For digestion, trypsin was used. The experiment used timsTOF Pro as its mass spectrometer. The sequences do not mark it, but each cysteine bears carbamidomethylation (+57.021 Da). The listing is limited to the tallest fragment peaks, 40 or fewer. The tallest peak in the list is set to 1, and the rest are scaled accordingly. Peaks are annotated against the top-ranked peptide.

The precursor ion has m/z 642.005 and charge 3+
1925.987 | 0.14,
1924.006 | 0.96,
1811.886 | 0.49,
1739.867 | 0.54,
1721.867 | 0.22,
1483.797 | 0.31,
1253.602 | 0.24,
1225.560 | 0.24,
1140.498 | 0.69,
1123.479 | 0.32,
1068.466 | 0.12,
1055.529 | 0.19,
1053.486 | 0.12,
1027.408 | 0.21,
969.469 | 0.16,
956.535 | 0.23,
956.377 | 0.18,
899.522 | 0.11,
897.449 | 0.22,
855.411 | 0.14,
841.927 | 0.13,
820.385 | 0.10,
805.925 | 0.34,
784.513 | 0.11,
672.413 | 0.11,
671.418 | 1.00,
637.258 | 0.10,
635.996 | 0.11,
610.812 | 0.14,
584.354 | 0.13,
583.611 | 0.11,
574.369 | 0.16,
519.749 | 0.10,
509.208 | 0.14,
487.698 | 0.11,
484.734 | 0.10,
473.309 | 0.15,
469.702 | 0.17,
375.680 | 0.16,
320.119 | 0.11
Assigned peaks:
574.369 y5
671.418 y6
784.513 y7
899.522 y8
956.535 y9
805.925 y15++
1739.867 y16
484.734 b9++
1140.498 b11
1253.602 b12
1721.867 y16-H2O
897.449 y17-NH3++
1123.479 b11-NH3
635.996 p-H2O+++
1924.006 p
Call: LAEGAHNQFGDLPTVARK (confidence 90%)
Matched intensity: 57%
Cleavages seen: 7 of 17
Measured neutral mass: 1922.993 Da
Order taken from the database: L1-A2, G4-F9, T14-K18